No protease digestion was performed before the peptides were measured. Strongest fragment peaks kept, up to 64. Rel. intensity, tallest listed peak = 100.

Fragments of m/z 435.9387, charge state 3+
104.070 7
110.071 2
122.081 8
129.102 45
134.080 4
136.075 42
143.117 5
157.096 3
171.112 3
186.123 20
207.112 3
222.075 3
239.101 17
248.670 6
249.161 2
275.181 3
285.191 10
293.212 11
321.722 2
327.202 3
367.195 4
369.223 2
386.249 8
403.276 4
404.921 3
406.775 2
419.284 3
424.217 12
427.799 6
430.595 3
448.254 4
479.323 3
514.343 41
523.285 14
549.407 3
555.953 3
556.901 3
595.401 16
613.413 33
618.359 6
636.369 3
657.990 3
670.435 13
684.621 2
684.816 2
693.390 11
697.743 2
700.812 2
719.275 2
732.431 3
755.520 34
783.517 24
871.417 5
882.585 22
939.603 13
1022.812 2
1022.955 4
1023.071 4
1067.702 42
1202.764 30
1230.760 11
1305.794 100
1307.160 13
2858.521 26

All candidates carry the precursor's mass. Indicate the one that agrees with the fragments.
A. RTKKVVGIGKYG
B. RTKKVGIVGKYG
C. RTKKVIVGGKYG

Choice B (RTKKVGIVGKYG).

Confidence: very strong, 99%
Explained peaks:
- 1305.794: p
- 129.102: int. VG-CO
- 1067.702: b10
- 136.075: imm. Y
- 514.343: b4
- 755.520: a7
- 613.413: b5
- 1202.764: a11
- 783.517: b7
- 882.585: b8
- 186.123: int. GK
- 239.101: y2
- 595.401: b5-H2O
- 523.285: y5
- 939.603: b9
- 670.435: b6
- 424.217: y4
- 1230.760: b11
- 693.390: y7
- 285.191: int. KVG
- 386.249: b3
- 248.670: b4-H2O(2+)
- 143.117: int. GI-CO
- 367.195: y3
- 448.254: int. VGKY
- 327.202: int. GIVG
- 157.096: int. VG
- 636.369: y6
- 171.112: int. GI
- 249.161: b4-NH3(2+)
- 369.223: b3-NH3